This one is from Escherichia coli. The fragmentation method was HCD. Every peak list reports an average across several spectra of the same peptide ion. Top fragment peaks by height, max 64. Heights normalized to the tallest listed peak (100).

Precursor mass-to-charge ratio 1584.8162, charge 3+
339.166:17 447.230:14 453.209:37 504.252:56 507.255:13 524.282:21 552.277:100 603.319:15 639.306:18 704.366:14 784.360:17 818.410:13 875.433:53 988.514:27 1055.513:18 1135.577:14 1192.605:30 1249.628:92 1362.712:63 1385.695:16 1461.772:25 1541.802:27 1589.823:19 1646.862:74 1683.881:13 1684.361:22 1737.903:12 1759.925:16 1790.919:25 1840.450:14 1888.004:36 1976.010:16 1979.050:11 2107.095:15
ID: Q[Gln->pyro-Glu]VQNVSYGTIVNVRPVQIQGGDDSN[Deamidated]VIGAIGGAVLGGFLGNTVGGGTGR
Assignment confidence: very likely, 95%
Modified residues: cyclisation to pyroglutamate on Q1 and deamidation on N25
Calculated monoisotopic mass: 4751.4267 Da
Explained intensity: 97%
Bond coverage: 28 of 48
From protein: Outer membrane lipoprotein SlyB (slyB, P0A905)
Residues whose order the peaks leave open: Q1-Q3, G8-I10, N12-V13, P15-V16, Q17-I18, G20-I27, G28-A29, G32-A33, G45-R49
Peak labels:
  339.17 b3
  447.23 y5
  453.21 b4
  504.25 y6
  524.28 a5
  552.28 b5
  603.32 y7
  639.31 b6
  704.37 y8
  784.36 b7-H2O
  818.41 y9
  875.43 y10
  988.51 y11
  1055.51 b10-H2O
  1135.58 y12
  1192.61 y13
  1249.63 y14
  1362.71 y15
  1385.70 b13
  1461.77 y16
  1541.80 b14
  1589.82 y18
  1646.86 y19
  1684.36 y36^2+
  1737.90 b16
  1759.93 y20
  1790.92 y38^2+
  1840.45 y39^2+
  1888.00 y22
  1976.01 y42^2+
  1979.05 b18
  2107.10 b19